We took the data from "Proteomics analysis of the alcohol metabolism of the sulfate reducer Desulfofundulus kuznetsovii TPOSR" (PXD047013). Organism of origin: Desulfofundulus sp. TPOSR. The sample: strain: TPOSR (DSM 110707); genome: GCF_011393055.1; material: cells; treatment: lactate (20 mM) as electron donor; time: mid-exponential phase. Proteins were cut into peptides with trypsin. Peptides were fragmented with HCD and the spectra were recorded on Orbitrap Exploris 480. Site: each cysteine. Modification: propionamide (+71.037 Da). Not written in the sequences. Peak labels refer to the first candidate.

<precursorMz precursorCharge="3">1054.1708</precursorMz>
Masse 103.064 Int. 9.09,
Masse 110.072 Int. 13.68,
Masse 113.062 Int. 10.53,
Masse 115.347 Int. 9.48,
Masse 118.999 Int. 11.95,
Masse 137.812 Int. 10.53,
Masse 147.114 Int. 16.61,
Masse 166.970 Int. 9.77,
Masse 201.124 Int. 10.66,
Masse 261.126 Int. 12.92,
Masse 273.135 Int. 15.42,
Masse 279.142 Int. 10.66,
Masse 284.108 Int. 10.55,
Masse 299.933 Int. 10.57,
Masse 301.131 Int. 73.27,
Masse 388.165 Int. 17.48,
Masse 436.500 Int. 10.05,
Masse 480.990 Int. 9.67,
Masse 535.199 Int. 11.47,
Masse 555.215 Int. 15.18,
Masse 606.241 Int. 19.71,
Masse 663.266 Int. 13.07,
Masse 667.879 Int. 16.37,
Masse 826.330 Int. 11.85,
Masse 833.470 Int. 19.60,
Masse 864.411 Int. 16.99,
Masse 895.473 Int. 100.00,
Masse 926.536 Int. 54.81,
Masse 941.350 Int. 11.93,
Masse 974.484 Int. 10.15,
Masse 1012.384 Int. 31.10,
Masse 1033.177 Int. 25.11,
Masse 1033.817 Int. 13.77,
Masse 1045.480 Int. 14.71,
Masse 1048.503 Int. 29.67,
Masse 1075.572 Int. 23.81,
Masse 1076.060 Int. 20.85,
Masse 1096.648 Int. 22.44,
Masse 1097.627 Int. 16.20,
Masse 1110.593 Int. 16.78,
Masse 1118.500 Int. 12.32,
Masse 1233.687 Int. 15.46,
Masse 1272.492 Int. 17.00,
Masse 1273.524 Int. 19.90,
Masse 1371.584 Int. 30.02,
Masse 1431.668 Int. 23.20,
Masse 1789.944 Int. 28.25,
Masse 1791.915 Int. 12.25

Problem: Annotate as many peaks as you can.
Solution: 110.072 is immonium H, 147.114 is y(1), 261.126 is internal-PY, 273.135 is a(2), 301.131 is b(2), 388.165 is b(3), 535.199 is b(4), 555.215 is b(10)^2+, 606.241 is b(5), 663.266 is b(6), 667.879 is y(12)^2+, 826.330 is b(7), 895.473 is y(16)^2+, 926.536 is y(8), 941.350 is b(8), 1012.384 is b(9), 1048.503 is precursor-17^3+, 1096.648 is y(10), 1110.593 is y(20)^2+, 1233.687 is y(11), 1272.492 is b(11), 1371.584 is b(12), 1789.944 is y(16)

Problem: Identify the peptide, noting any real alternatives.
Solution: YHSM(+15.99)AGYDAPYVPGWDTHGLPIEQQAIK
Estimated confidence: 99%

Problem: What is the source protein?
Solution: Isoleucine--tRNA ligase (ileS, A0A6N7ISR1, Desulfofundulus thermobenzoicus), residues 80 to 107; it is shared, with other genes numbering 1.